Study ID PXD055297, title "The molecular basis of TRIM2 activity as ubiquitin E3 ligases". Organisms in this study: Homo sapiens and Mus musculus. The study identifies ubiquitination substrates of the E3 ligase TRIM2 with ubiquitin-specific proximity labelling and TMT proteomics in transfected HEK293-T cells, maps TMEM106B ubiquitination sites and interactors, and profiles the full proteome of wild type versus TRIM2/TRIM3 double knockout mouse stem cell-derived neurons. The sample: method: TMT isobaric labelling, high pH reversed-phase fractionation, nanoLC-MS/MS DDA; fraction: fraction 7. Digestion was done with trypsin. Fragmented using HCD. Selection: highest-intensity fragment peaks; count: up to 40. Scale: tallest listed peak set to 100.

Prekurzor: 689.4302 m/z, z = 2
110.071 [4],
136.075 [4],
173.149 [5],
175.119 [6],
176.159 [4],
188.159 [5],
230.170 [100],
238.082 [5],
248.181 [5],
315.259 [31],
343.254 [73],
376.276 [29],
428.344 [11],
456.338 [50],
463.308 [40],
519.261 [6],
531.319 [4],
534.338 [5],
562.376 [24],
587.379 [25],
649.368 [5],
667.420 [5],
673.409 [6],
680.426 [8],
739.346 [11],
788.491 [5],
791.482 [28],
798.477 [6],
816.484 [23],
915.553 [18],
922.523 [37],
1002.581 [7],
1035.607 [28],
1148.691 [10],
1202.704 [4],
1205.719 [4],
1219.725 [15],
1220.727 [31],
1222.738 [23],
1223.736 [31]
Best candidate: [+229.1629]-LIMTQVSK[+229.1629]
Confidence in the match: firm, 99%
Monoisotopic mass: 1376.8467 Da
Precursor error: -0.6 ppm
Share of listed intensity explained: 74%
Annotation: 230.170: whole tag, 315.259: a1, 343.254: b1, 376.276: y1, 428.344: a2, 456.338: b2, 463.308: y2, 562.376: y3, 587.379: b3, 673.409: y4-NH3, 680.426: precursor-H2O^2, 788.491: a5, 791.482: y5, 798.477: b5-H2O, 816.484: b5, 915.553: b6, 922.523: y6, 1002.581: b7, 1035.607: y7